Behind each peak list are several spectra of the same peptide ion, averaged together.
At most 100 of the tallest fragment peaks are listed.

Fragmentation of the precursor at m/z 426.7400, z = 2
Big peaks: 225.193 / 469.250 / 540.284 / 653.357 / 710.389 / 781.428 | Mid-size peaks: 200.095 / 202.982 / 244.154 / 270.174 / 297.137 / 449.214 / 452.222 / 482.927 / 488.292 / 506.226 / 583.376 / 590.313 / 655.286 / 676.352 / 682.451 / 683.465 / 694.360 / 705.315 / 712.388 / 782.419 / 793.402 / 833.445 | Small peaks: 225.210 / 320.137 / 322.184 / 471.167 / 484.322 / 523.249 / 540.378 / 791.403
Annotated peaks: 200.095 (b3), 322.184 (y2), 452.222 (y3-17), 469.250 (y3), 523.249 (y4-17), 540.284 (y4), 653.357 (y5), 710.389 (y6), 781.428 (y7), 782.419 (y7 M+1)
Putative IDs:
1) AAGLAFFR, near certain, 99%
Modified residues: none
Calculated mass: 851.4654 Da
Residues whose order the peaks leave open: F7-R8

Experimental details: Derived from Zea mays. Fragmented by CID.